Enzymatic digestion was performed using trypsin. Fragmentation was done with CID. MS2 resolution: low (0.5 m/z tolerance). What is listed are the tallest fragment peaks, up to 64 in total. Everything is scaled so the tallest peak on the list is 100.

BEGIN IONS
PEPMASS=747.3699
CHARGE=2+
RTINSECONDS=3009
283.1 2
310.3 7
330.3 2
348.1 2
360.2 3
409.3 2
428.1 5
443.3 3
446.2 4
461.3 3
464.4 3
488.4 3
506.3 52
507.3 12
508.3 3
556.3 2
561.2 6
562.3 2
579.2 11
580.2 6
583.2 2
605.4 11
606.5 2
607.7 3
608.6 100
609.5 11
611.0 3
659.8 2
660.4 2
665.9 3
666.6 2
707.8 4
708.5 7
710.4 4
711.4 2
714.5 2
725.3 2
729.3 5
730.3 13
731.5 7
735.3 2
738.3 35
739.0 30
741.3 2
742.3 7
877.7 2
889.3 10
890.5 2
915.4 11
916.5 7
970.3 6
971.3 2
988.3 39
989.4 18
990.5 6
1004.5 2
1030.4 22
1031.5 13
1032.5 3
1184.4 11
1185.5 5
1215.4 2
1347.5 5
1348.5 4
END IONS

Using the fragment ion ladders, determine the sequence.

The neutral mass calculated from the precursor m/z 747.3699 and charge 2+ is 1492.725 Da.

y ladder from the C-terminus, baseline water + proton = 19.018:
y2 310.3: +291.3 = possibly K/Q + Y (order not shown)
y3 409.3: +99.0 = V
y4 506.3: +97.0 = P
y5 605.4: +99.1 = V
y7 915.4: +310.0 = possibly F + Y, or M(+15.99) + Y (order not shown)
y8 1030.4: +115.0 = D
Last y -> MH+ (whole peptide): 463.3 = residues left unassigned

b ions read from the N-terminal end; the starting point is a proton (1.007):
b? 464.4: +463.4 = residues left unassigned
b? 579.2: +114.8 = D
b? 742.3: +163.1 = Y
b? 889.3: +147.0 = F
b? 988.3: +99.0 = V
b? 1184.4: +196.1 = possibly P + V (order not shown)
b? 1347.5: +163.1 = Y
Remainder from the last b ion to MH+ minus water: 128.2 = K/Q

From these steps alone: <gap 463.4>DYFVPVY(K/Q).

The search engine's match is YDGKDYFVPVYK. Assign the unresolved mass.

Gap 463.4 -> YDGK (463.207)
Total: 1492.724 Da calculated, 1492.725 Da from the precursor.

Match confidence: 99%
Identified fragments:
m/z 310.3: y2
m/z 409.3: y3
m/z 446.2: b4-18
m/z 464.4: b4
m/z 488.4: y4-18
m/z 506.3: y4
m/z 507.3: y4 M+1
m/z 561.2: b5-18
m/z 579.2: b5
m/z 605.4: y5
m/z 606.5: y5 M+1
m/z 608.6: y10^2
m/z 725.3: b6-17
m/z 735.3: y6-17
m/z 738.3: prec-18^2
m/z 742.3: b6
m/z 889.3: b7
m/z 890.5: b7 M+1
m/z 915.4: y7
m/z 916.5: y7 M+1
m/z 970.3: b8-18
m/z 988.3: b8
m/z 989.4: b8 M+1
m/z 1030.4: y8
m/z 1031.5: y8 M+1
m/z 1184.4: b10
m/z 1185.5: b10 M+1
m/z 1347.5: b11
m/z 1348.5: b11 M+1